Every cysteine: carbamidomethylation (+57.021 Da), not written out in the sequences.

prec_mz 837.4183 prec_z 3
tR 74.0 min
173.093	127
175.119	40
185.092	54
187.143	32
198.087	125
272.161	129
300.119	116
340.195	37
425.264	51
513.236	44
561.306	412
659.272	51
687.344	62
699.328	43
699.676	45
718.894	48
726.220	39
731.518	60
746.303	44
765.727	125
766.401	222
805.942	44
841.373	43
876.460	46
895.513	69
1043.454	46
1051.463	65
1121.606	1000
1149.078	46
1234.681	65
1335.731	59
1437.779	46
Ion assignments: 175.119 is y1 +R; 425.264 is y3 +HL; 895.513 is y6 +LK[GG]D; 1121.606 is y8 +PE; 561.306 is y8^2; 1234.681 is y9 +I; 1335.731 is y10 +T; 718.894 is y11^2 +T; 876.460 is y14^2 +DSL; 765.727 is y19^3; 198.087 is b3-H2O; 185.092 is PS internal; 300.119 is PSD internal; 659.272 is PSDMLD internal
Rank 1: GSAPSDMLDSLTTIPELK[GG]DHLR
Match probability: 90%
Molecular formula: C106H176N30O38S; Monoisotopic mass: 2509.2483 Da; Error: -6.0 ppm; From protein: Fermitin family homolog 3 (Fermt3, Q8K1B8); Location: 336-357; Organism: Mus musculus; Stretches of unproven order: G1-A3, P4-L8, D9-L11, P15-E16, L17-D19, H20-L21

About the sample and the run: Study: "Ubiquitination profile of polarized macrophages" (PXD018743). Species sampled: Mus musculus. Conditions of this sample: material: macrophages; treatment: vehicle (PBS); extract: K-ε-GG ubiquitin remnant peptide enrichment. Cleavage enzyme: trypsin. Mass spectrometer Q Exactive, fragmentation HCD.